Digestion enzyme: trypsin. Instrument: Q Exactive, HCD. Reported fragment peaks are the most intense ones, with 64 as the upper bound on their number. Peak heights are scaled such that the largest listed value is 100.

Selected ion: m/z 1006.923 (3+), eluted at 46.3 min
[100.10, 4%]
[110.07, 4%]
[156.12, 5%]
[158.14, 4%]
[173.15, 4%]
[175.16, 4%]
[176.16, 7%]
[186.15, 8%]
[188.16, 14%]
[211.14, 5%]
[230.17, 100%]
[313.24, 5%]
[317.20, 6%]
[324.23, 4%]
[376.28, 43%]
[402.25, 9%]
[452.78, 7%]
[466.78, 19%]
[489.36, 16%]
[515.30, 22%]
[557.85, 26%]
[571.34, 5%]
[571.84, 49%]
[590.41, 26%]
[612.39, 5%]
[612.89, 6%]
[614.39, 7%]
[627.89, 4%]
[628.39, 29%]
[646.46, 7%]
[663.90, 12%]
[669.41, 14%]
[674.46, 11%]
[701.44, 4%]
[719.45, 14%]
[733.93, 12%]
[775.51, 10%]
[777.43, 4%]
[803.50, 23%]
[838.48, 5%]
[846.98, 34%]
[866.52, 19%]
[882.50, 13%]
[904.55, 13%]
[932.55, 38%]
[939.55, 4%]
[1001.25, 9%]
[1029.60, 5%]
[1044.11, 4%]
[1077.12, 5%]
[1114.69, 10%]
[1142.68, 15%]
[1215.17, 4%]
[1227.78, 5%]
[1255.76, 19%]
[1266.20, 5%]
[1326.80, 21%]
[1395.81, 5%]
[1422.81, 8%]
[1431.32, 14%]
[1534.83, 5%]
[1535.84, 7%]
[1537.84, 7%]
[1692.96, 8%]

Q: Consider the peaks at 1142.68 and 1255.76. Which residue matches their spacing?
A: The difference is 113.08, which corresponds to leucine or isoleucine (L/I), residue mass 113.08.

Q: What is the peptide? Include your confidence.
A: [TMT6plex]-SK[TMT6plex]EEPLLAPEENK[TMT6plex]FETLK[TMT6plex]
Reliability: 0.99

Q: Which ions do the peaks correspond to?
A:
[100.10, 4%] none
[110.07, 4%] none
[156.12, 5%] none
[158.14, 4%] none
[173.15, 4%] none
[175.16, 4%] none
[176.16, 7%] none
[186.15, 8%] none
[188.16, 14%] none
[211.14, 5%] PL internal
[230.17, 100%] whole tag
[313.24, 5%] none
[317.20, 6%] b1
[324.23, 4%] PLL internal
[376.28, 43%] y1
[402.25, 9%] b3++
[452.78, 7%] none
[466.78, 19%] b4++
[489.36, 16%] y2
[515.30, 22%] b5++
[557.85, 26%] none
[571.34, 5%] none
[571.84, 49%] b6++
[590.41, 26%] y3
[612.39, 5%] y6++
[612.89, 6%] y6++ iso1
[614.39, 7%] none
[627.89, 4%] none
[628.39, 29%] b7++
[646.46, 7%] a2
[663.90, 12%] b8++
[669.41, 14%] y7++
[674.46, 11%] b2
[701.44, 4%] y4-H2O
[719.45, 14%] y4
[733.93, 12%] y8++
[775.51, 10%] a3
[777.43, 4%] none
[803.50, 23%] b3
[838.48, 5%] none
[846.98, 34%] y10++
[866.52, 19%] y5
[882.50, 13%] y11++
[904.55, 13%] a4
[932.55, 38%] b4
[939.55, 4%] none
[1001.25, 9%] prec-NH3+++
[1029.60, 5%] b5
[1044.11, 4%] y14++
[1077.12, 5%] b13++
[1114.69, 10%] a6
[1142.68, 15%] b6
[1215.17, 4%] b15++
[1227.78, 5%] a7
[1255.76, 19%] b7
[1266.20, 5%] none
[1326.80, 21%] b8
[1395.81, 5%] none
[1422.81, 8%] none
[1431.32, 14%] none
[1534.83, 5%] none
[1535.84, 7%] none
[1537.84, 7%] none
[1692.96, 8%] y10

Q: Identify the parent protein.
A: Protein phosphatase 1 regulatory subunit 3A (Ppp1r3a, Q99MR9), residues 263 to 280.